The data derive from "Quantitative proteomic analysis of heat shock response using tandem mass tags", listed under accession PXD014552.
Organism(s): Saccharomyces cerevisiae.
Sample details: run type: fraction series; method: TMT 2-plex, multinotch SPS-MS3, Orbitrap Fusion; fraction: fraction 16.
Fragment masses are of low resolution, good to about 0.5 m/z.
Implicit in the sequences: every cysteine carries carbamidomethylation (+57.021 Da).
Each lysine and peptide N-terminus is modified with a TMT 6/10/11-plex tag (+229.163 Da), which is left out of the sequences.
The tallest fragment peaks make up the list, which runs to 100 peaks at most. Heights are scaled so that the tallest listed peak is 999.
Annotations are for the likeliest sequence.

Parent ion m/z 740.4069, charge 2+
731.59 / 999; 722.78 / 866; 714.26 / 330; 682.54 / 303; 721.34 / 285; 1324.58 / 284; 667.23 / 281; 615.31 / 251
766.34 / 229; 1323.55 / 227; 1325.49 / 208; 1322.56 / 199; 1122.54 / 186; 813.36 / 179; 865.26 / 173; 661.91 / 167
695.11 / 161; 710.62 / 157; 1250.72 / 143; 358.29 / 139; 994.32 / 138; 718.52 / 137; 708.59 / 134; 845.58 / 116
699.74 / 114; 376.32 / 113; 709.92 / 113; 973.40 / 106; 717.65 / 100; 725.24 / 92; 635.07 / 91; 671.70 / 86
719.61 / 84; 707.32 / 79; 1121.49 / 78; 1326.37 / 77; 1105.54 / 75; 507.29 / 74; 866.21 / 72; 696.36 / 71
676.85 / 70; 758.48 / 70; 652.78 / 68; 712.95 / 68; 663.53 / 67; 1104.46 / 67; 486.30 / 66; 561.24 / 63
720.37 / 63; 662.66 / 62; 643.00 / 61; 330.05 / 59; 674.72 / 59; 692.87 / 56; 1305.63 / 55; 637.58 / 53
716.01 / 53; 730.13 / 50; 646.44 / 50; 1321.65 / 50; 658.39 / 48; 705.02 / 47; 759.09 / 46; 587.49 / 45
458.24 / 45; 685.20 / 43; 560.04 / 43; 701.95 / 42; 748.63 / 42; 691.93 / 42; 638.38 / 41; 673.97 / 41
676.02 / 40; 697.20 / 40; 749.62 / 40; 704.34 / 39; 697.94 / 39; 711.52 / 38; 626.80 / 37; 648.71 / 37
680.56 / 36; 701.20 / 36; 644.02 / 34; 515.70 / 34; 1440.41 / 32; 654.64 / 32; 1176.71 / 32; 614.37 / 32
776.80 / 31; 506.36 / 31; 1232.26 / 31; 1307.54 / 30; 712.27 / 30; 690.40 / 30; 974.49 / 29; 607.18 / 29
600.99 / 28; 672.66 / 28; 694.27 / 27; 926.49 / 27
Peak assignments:
- 376.32: y1
- 507.29: y2
- 667.23: y3
- 766.34: y4
- 865.26: y5
- 994.32: y6
- 1122.54: y7
- 486.30: b2
- 615.31: b3
- 714.26: b4
- 813.36: b5
- 973.40: b6
- 1105.54: y7-17
- 696.36: b4-18
- 330.05: a1
- 458.24: a2
- 358.29: b1 or y1-18
- 731.59: precursor-18^2+
- 866.21: y5 M+1
- 974.49: b6 M+1
Proposed peptide: QQEVVCMK
Probability: 0.99
Mods: only the fixed ones | Molecular formula: C57[13C]8H112N14[15N]2O18S2 | Share of listed intensity explained: 35% | Backbone bonds with an ion: 7 of 7 | Protein match: Dolichyl-phosphate-mannose--protein mannosyltransferase 2 (PMT2, P31382) | Protein positions: 506-513 | Organism: Saccharomyces cerevisiae | Neutral mass: 1478.799 Da | Stretches of unproven order: none